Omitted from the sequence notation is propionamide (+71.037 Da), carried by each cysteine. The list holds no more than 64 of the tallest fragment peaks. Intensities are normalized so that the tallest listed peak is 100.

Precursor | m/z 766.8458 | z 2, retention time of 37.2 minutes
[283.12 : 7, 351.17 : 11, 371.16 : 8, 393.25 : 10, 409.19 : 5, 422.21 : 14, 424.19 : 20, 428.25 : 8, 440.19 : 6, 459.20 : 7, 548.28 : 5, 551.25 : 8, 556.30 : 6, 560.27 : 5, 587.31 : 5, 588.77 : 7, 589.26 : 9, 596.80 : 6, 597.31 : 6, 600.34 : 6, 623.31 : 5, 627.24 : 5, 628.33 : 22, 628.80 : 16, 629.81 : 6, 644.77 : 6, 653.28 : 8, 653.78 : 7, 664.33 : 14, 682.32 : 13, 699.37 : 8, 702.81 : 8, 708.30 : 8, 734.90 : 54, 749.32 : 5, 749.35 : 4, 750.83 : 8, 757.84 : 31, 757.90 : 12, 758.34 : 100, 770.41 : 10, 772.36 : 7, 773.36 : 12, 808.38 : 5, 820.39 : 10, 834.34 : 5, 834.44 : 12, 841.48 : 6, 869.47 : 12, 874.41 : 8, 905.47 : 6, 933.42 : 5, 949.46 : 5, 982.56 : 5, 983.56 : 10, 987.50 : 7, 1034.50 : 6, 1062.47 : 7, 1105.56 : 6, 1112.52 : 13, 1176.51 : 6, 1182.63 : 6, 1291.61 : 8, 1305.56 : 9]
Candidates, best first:
- QVENENHCDFVK (near certain, 99%)
Modified residues: only the fixed ones; Share of listed intensity explained: 32%; Cleavages seen: 7 of 11; Neutral mass: 1531.677 Da
Matched peaks: {"y3": 393.25, "y9^2": 588.77, "y10-NH3^2": 644.77, "y10^2": 653.28, "y5": 682.32, "y11^2": 702.81, "precursor-H2O^2": 757.84, "precursor-NH3^2": 758.34, "b7-NH3": 834.34, "y7": 933.42, "y8": 1062.47, "y9": 1176.51, "y10": 1305.56}

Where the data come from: Taxonomy: Homo sapiens. The sample: material: cerebral cortex; clinical group: chronic traumatic encephalopathy; extract: sarkosyl-insoluble fraction. Peptides were produced with trypsin as the protease. Acquisition was done on timsTOF Pro.